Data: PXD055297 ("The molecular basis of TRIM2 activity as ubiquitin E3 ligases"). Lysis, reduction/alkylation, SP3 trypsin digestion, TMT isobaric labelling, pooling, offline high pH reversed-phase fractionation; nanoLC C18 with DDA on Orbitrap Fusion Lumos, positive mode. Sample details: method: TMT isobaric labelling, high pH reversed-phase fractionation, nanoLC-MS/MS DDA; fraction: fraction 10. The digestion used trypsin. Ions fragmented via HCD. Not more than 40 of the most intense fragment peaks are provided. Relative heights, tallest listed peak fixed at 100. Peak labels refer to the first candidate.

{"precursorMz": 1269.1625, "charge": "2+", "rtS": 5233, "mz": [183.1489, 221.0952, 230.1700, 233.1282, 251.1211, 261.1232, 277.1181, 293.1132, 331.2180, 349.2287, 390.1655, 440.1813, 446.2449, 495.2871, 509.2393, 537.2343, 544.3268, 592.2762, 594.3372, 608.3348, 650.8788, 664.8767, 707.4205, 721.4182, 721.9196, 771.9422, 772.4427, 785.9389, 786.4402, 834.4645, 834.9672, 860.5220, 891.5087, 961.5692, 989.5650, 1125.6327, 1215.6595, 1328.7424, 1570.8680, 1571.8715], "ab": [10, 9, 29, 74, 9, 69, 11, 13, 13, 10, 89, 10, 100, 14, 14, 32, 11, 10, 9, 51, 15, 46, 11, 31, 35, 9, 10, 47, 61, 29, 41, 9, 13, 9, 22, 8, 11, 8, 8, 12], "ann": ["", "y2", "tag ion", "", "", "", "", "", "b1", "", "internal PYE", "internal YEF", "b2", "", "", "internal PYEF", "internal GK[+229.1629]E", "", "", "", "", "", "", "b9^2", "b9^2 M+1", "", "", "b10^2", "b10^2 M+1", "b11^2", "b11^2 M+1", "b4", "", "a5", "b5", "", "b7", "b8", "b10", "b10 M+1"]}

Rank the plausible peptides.
[+229.1629]-TN[+0.9840]GK[+229.1629]EPELLEPIPYEFMA
Confidence: 99%

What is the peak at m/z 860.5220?
Peak at m/z 860.5220, assigned b4: the first 4 residues (TNGK), charge 1+.